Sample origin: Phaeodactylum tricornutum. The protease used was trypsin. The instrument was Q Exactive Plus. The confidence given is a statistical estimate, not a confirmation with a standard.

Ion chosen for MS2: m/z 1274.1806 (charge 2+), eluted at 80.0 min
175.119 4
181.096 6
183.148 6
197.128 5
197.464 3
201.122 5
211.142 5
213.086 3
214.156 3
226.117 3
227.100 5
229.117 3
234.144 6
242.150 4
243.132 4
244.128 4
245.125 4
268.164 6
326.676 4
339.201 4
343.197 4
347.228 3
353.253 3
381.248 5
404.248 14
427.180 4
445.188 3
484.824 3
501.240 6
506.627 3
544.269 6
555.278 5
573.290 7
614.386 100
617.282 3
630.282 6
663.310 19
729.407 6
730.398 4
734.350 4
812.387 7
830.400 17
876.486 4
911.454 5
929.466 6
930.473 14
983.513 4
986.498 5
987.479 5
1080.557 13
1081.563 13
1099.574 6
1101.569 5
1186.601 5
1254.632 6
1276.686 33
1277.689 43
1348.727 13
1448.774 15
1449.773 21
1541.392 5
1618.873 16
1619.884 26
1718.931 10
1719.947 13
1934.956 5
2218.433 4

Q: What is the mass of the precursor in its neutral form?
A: Computed: 2546.347 Da. Method: (m/z − 1.00728) × 2.

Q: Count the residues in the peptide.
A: Residues: 24.

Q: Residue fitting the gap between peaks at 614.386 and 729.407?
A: The gap comes to 115.021. The residue that fits is aspartate (D), residue mass 115.027.

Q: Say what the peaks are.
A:
  234.144 y2
  347.228 y3
  404.248 y4
  614.386 y6
  729.407 y7
  876.486 y8
  1080.557 y10
  1276.686 y12
  1448.774 y14
  1618.873 y16
  1081.563 y21++
  501.240 b4
  630.282 b5
  830.400 b7
  929.466 b8
  986.498 b9
  1099.574 b10
  812.387 b7-H2O
  911.454 b8-H2O
  1254.632 b12-NH3
  1449.773 b14-H2O
  183.148 internal PL-CO
  197.128 internal PV
  201.122 internal TV
  211.142 internal PL
  213.086 internal DP
  244.128 internal KD
  268.164 internal APV
  343.197 internal GITA
  381.248 internal PLGL
  445.188 internal DETV
  663.310 internal PVGFFD
  1277.689 y12 iso1
  1619.884 y16 iso1

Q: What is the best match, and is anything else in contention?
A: AWKDETVVGITAPVGFFDPLGLSK
Confidence: very strong

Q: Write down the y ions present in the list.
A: y2, y3, y4, y6, y7, y8, y10, y12, y14, y16 and y21.